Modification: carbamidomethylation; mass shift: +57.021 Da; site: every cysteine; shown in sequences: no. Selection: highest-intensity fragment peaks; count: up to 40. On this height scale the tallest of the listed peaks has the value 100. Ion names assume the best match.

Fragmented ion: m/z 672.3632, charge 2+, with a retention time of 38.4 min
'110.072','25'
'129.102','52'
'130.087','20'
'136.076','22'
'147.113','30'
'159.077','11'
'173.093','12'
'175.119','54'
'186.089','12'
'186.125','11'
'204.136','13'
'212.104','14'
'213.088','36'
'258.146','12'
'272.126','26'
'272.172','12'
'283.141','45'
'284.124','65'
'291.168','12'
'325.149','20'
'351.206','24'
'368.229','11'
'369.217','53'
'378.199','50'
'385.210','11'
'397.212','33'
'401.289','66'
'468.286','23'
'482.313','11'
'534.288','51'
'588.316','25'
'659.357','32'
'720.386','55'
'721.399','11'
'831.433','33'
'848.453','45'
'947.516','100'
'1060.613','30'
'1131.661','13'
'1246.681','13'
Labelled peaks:
y1-H2O 129.102
y1-NH3 130.087
y1 147.113
y2-H2O 186.125
y2 204.136
b2 213.088
b3 284.124
y3 291.168
a4 369.217
y4 378.199
b4 397.212
y6 534.288
y8 720.386
y9-NH3 831.433
y9 848.453
y10 947.516
y11 1060.613
y13 1246.681
Best match: PN[+0.9840]AIVQSVGVSSGK
Reliability: 99%
PTMs: deamidation on N2 | Mass error: +1.9 ppm | Bond coverage: 11 of 13 | From protein: Apoptosis-inducing factor 1, mitochondrial (AIFM1, O95831) | Residues: 365-378

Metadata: The biological material was derived from Homo sapiens. The technique used to fragment the peptides was HCD.